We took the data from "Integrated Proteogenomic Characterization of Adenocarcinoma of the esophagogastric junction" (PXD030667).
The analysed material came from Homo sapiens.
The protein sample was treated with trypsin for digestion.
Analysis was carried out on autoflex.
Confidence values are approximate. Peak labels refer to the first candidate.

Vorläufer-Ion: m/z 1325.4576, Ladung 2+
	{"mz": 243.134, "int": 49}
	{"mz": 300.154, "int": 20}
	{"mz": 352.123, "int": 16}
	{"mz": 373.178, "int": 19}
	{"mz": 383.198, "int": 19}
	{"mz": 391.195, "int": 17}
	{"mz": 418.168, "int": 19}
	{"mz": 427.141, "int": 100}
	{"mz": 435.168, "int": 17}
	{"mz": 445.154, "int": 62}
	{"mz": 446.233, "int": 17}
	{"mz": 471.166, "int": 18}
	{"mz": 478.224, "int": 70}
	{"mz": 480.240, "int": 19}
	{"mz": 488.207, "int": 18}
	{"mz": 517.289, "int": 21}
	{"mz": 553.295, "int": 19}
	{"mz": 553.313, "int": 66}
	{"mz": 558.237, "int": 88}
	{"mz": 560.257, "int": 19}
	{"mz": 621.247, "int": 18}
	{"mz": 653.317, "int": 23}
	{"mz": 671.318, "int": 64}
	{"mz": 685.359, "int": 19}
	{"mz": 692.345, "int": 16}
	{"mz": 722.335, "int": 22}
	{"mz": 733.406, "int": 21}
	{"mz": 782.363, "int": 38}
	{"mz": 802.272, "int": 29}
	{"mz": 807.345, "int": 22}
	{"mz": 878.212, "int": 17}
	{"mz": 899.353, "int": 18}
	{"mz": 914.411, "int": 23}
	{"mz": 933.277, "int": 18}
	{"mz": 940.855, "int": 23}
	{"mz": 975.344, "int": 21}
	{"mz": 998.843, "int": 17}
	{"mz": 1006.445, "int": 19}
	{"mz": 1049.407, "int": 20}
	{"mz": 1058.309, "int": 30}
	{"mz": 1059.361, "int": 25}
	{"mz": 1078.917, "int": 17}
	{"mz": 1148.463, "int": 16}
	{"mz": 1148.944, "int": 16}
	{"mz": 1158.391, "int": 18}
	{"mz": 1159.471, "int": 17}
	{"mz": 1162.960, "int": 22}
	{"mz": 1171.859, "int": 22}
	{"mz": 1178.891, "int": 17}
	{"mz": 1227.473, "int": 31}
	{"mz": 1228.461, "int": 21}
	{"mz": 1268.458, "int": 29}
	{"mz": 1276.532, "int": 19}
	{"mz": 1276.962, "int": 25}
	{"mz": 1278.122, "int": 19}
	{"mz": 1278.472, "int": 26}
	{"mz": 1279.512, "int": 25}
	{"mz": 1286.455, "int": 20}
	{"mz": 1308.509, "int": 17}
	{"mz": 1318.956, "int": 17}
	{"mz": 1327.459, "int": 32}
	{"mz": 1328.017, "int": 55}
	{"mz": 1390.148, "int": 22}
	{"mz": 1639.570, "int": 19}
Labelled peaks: y3 +TDR (391.195) | y4 +S (478.224) | y7 +DDV (807.345) | b4 (445.154) | b5 +L (558.237) | b6 +L (671.318) | b8 +EN (914.411) | y3-H2O (373.178) | y5-NH3 (560.257) | y11-H3PO4 (1286.455) | b4-H2O (427.141) | b6-H2O (653.317) | b7-H2O (782.363) | internal-DAL (300.154)
Candidate: EEDALLENGS(ph)QS(ph)NES(ph)DDVSTDR (about even)
Observed mass: 2648.901 Da